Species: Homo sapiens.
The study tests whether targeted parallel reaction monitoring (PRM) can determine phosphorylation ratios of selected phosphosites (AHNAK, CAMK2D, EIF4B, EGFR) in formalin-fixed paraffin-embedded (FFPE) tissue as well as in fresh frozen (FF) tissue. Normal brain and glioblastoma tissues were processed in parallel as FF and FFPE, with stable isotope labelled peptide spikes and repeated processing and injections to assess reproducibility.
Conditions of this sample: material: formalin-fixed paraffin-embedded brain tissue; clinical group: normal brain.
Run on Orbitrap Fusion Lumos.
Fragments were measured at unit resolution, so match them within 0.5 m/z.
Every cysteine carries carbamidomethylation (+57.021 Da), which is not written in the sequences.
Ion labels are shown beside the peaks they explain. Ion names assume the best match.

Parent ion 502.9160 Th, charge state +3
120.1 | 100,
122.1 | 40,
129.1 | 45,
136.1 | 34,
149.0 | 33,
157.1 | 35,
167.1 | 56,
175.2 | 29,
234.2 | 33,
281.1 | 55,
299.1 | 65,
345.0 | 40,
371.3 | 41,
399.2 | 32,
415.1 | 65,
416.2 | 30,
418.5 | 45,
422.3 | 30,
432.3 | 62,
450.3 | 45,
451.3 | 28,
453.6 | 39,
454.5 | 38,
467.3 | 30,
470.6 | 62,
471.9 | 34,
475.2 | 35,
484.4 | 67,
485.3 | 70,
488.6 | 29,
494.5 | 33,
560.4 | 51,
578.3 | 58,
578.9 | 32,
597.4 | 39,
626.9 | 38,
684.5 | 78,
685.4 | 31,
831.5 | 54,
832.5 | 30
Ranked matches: unidentified